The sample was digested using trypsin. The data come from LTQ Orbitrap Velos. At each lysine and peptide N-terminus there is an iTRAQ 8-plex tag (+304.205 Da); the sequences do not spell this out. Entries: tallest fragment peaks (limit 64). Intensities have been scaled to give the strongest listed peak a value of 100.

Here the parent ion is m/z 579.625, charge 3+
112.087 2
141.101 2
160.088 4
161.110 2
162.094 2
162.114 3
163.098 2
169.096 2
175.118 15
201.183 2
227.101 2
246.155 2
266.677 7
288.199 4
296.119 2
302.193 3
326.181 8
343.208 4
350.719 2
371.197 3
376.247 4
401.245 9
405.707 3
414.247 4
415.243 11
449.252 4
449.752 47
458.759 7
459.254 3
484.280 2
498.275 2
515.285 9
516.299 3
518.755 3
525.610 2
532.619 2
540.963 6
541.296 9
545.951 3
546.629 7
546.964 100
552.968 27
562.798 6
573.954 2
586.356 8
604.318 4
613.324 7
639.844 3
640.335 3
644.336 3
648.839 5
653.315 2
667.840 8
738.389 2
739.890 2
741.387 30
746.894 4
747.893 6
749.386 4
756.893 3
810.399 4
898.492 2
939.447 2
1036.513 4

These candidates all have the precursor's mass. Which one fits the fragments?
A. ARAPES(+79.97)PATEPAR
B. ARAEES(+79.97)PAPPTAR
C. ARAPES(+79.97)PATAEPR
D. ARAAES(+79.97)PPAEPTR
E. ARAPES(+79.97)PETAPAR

Pick E, ARAPES(+79.97)PETAPAR. Series b and y, matched ions: 11 for A, 5 for B, 9 for C, 4 for D and 13 for E.

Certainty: 0.99
Assigned peaks: 112.087 -> imm R-NH3; 141.101 -> internal-AP-CO; 169.096 -> internal-AP; 175.118 -> y1; 227.101 -> internal-PE; 246.155 -> y2; 266.677 -> b2(2+); 302.193 -> b3(2+); 326.181 -> y3-NH3; 343.208 -> y3; 350.719 -> b4(2+); 371.197 -> y7(2+); 376.247 -> b1; 405.707 -> y8-H3PO4(2+); 414.247 -> y4; 415.243 -> b5(2+); 449.752 -> b6-H3PO4(2+); 498.275 -> b7-H3PO4(2+); 515.285 -> y5; 518.755 -> y10-H3PO4(2+); 546.964 -> parent-H3PO4(3+); 562.798 -> b8-H3PO4(2+); 573.954 -> parent-NH3(3+); 586.356 -> b3-NH3; 613.324 -> b9-H3PO4(2+); 644.336 -> y6; 648.839 -> b10-H3PO4(2+); 653.315 -> b9-H2O(2+); 741.387 -> y7; 810.399 -> y8-H3PO4; 898.492 -> b6-H3PO4; 939.447 -> y9-H3PO4; 1036.513 -> y10-H3PO4